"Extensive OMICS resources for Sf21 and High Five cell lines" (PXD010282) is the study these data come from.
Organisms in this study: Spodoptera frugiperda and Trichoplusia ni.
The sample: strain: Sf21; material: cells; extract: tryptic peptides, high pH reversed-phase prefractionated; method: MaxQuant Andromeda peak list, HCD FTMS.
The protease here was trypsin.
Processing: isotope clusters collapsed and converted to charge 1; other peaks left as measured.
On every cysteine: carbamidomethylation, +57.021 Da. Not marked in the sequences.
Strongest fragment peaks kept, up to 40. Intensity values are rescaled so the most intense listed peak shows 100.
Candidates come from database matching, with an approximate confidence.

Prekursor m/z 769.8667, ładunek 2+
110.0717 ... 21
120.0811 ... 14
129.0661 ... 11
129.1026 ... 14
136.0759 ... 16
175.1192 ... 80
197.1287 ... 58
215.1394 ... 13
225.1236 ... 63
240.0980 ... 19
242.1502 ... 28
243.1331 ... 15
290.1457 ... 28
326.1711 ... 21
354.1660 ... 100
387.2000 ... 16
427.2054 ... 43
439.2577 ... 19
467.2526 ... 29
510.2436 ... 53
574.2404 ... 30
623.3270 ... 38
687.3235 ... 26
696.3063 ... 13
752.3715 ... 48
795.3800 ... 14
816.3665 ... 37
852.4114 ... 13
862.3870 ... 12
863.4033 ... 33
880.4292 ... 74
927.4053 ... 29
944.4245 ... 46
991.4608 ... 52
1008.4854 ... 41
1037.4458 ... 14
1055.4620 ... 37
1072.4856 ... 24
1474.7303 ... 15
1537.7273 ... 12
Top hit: (-17.03)-QLELQQEIM(+15.99)HDR
Confidence: 60%
Alternative assignments: (-17.03)-QLEIQQEIM(+15.99)HDR (40%)
The sequence fits with Ile and with Leu.
Fragment ions for the first candidate:
* 110.0717 = immonium H
* 175.1192 = y1
* 197.1287 = a2
* 215.1394 = int. LE-CO
* 225.1236 = b2
* 242.1502 = int. LQ
* 243.1331 = int. LE
* 290.1457 = y2
* 326.1711 = a3
* 354.1660 = b3
* 427.2054 = y3
* 439.2577 = a4
* 467.2526 = b4
* 510.2436 = y4-CH4SO
* 574.2404 = y4
* 623.3270 = y5-CH4SO
* 687.3235 = y5
* 752.3715 = y6-CH4SO
* 816.3665 = y6
* 852.4114 = b7
* 880.4292 = y7-CH4SO
* 927.4053 = y7-NH3
* 944.4245 = y7
* 1008.4854 = y8-CH4SO
* 1055.4620 = y8-NH3
* 1072.4856 = y8